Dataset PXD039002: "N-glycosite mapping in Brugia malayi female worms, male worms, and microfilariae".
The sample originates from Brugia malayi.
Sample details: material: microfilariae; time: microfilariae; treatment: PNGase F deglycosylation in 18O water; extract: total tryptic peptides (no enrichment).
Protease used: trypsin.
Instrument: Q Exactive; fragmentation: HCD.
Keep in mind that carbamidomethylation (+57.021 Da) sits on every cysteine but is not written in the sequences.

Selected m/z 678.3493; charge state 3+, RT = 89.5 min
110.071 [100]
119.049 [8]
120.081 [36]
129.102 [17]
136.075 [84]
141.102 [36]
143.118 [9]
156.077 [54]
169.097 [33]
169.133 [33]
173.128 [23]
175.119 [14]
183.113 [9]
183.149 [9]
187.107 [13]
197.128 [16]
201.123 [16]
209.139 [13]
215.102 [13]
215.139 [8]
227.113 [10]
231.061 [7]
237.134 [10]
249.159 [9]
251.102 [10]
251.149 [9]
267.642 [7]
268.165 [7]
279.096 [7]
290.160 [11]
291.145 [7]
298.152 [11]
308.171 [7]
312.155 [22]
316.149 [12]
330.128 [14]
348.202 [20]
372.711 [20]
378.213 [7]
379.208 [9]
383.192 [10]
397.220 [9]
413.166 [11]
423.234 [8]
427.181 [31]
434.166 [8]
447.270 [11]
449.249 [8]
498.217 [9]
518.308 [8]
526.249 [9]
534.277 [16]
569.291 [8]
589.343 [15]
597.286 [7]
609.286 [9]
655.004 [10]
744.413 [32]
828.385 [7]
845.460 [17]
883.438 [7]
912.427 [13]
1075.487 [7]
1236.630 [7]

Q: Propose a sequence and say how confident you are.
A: {"APVDDVTVDYLTPLHVAAH": 0.99}

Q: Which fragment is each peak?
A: {"Imm-H": 110.07, "Imm-Y": 136.08, "a2": 141.10, "y1": 156.08, "b2": 169.10, "int(PV-CO)": 169.13, "int(VT-CO)": 173.13, "int(VT-H2O)": 183.11, "int(VD-CO)": 187.11, "int(PV)": 197.13, "int(VT)": 201.12, "int(HV-CO)": 209.14, "int(VD)": 215.10, "int(LT)": 215.14, "y2": 227.11, "int(DD)": 231.06, "int(HV)": 237.13, "int(DY-CO)": 251.10, "int(LH)": 251.15, "y5²⁺": 267.64, "b3": 268.17, "int(DY)": 279.10, "y3": 298.15, "int(HVA)": 308.17, "int(PVD)": 312.16, "int(DVT)": 316.15, "int(VDD)": 330.13, "int(PLH)": 348.20, "y7²⁺": 372.71, "y4-H2O": 379.21, "b4": 383.19, "y4": 397.22, "y8²⁺": 423.23, "int(PVDD)": 427.18, "int(PLHV)": 447.27, "int(TPLH)": 449.25, "b5": 498.22, "int(PLHVA)": 518.31, "int(PVDDV)": 526.25, "y5": 534.28, "a6": 569.29, "int(PLHVAA)": 589.34, "b6": 597.29, "y7": 744.41, "y8": 845.46, "y16²⁺": 883.44, "b9": 912.43, "b10": 1075.49, "y11": 1236.63}

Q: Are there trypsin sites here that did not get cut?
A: No, none.

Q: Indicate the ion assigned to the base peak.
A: At m/z 110.071 the ion is Imm-H, which denotes the immonium ion of histidine.

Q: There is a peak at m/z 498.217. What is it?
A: The ion at m/z 498.217 is b5, corresponding to the first 5 residues (APVDD), charge 1+.

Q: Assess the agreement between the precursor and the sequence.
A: With a calculated m/z of 678.3495, the error comes to -0.2 ppm.